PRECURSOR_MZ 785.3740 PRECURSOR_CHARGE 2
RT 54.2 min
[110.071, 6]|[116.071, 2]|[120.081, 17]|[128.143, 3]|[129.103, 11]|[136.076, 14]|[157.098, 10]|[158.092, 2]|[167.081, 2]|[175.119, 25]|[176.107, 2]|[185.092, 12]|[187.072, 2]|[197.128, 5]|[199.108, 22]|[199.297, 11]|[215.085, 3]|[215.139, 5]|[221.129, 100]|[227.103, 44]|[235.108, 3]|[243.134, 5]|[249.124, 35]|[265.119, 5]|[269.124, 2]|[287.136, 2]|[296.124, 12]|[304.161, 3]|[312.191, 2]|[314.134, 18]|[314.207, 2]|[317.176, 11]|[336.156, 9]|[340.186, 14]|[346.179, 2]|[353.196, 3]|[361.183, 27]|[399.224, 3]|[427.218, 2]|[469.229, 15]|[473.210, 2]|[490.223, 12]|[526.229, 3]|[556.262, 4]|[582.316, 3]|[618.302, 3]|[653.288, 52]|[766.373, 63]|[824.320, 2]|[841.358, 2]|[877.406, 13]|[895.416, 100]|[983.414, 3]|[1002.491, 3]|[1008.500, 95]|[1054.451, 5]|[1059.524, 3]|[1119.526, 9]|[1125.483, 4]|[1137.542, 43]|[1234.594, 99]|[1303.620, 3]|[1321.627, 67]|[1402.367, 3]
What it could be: {"TFSPEIEIYEGER": "99%"}
Modified residues: none
Formula: C70H104N16O25
Theoretical neutral mass: 1568.7359 Da
Cleavages seen: 11 of 12
Residues the ladder does not order: T1-F2
Annotated peaks: 221.129 -> a2, 895.416 -> y7, 1234.594 -> y10, 1008.500 -> y8, 1321.627 -> y11, 766.373 -> y6, 653.288 -> y5, 227.103 -> internal-PE, 1137.542 -> y9, 249.124 -> b2, 361.183 -> y3, 175.119 -> y1, 199.108 -> internal-PE-CO, 314.134 -> internal-SPE, 120.081 -> imm F, 469.229 -> internal-PEIE, 340.186 -> internal-PEI, 136.076 -> imm Y, 877.406 -> y7-H2O, 185.092 -> internal-SP, 490.223 -> y4, 296.124 -> internal-SPE-H2O, 157.098 -> internal-SP-CO, 336.156 -> b3, 1119.526 -> y9-H2O, 215.139 -> internal-EI-CO, 243.134 -> internal-EI, 1303.620 -> y11-H2O, 304.161 -> y2, 235.108 -> internal-FS, 582.316 -> internal-PEIEI, 158.092 -> y1-NH3, 167.081 -> internal-SP-H2O, 287.136 -> y2-NH3, 427.218 -> internal-SPEI, 187.072 -> internal-EG

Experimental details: The sample was prepared from Schistosoma mansoni. Conditions of this sample: material: esophageal fragment; time: adult, 45 days after mouse infection. The sample was digested using trypsin.